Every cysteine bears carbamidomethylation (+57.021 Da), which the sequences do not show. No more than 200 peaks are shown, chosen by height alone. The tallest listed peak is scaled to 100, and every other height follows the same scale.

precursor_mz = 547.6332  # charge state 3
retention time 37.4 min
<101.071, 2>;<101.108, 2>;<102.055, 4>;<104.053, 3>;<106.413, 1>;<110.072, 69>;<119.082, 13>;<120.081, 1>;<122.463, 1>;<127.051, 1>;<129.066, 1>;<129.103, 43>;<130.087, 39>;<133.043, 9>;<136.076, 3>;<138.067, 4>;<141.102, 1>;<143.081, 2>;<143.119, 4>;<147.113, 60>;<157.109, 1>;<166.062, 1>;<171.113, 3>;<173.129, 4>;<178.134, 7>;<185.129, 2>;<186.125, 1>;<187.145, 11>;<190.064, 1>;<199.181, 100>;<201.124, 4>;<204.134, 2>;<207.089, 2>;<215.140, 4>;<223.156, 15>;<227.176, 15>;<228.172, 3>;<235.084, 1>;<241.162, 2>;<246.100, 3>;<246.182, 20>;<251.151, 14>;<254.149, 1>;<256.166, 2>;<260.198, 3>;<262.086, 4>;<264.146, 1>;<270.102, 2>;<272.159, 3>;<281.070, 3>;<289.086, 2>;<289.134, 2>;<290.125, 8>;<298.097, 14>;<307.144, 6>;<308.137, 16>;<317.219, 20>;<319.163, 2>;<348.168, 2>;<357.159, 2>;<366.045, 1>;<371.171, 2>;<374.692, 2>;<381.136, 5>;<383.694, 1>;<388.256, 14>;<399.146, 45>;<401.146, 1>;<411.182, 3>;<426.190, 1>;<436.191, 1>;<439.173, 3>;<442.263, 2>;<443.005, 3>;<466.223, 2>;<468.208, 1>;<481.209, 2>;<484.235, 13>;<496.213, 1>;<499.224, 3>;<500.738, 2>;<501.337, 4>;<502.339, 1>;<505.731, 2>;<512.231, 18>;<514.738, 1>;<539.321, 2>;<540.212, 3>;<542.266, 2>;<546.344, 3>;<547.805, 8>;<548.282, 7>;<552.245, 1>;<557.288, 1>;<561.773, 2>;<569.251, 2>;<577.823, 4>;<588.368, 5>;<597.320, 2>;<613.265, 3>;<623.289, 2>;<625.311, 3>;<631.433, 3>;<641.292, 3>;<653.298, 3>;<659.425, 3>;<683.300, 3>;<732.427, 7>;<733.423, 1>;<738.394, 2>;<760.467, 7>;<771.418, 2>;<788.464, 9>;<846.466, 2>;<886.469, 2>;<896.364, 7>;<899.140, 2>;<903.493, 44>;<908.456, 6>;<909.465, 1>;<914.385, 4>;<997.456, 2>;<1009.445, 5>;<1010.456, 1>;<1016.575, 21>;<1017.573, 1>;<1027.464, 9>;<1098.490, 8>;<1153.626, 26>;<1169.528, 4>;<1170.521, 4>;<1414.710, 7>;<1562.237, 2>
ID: IITCHLGNGSSLAAVK
Probability correct: 99%
Modified residues: only the fixed ones | Elemental formula: C70H121N21O22S | Calculated monoisotopic mass: 1639.8716 Da | Precursor mass error: +3.8 ppm | Bond coverage: 12 of 15 | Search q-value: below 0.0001 | Observed mass: 1639.878 Da
Fragment matches: 101.11: Imm-K; 110.07: Imm-H; 129.10: y1-H2O; 130.09: y1-NH3; 133.04: Imm-C(cam); 143.08: internal-AA; 143.12: internal-LG-CO; 147.11: y1; 171.11: internal-LG; 173.13: internal-SL-CO; 185.13: internal-LA; 187.15: internal-IT-CO; 199.18: a2; 201.12: internal-SL; 215.14: internal-IT; 223.16: internal-HL-CO; 227.18: b2; 228.17: y2-H2O; 246.18: y2; 251.15: internal-HL; 254.15: internal-SLA-H2O; 256.17: internal-LAA; 262.09: internal-TC; 270.10: internal-CH-CO; 272.16: internal-SLA; 298.10: internal-CH; 317.22: y3; 381.14: internal-TCH-H2O; 388.26: y4; 399.15: internal-TCH; 411.18: internal-CHL; 501.34: y5; 502.34: y5 iso1; 512.23: internal-ITCH; 561.77: b11-H2O++; 588.37: y6; 597.32: a5; 625.31: b5; 732.43: y8; 738.39: b6; 846.47: y9; 886.47: y10-NH3; 903.49: y10; 1016.58: y11; 1017.57: y11 iso1; 1153.63: y12; 1414.71: y14

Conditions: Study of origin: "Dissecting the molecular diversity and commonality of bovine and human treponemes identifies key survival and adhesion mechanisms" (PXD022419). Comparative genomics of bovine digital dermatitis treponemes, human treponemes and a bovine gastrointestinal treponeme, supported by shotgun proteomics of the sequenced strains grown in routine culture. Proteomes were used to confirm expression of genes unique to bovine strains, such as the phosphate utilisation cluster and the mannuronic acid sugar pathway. The sample: material: cell pellet. Enzyme used for proteolysis: trypsin. The mass spectrometer was Q Exactive.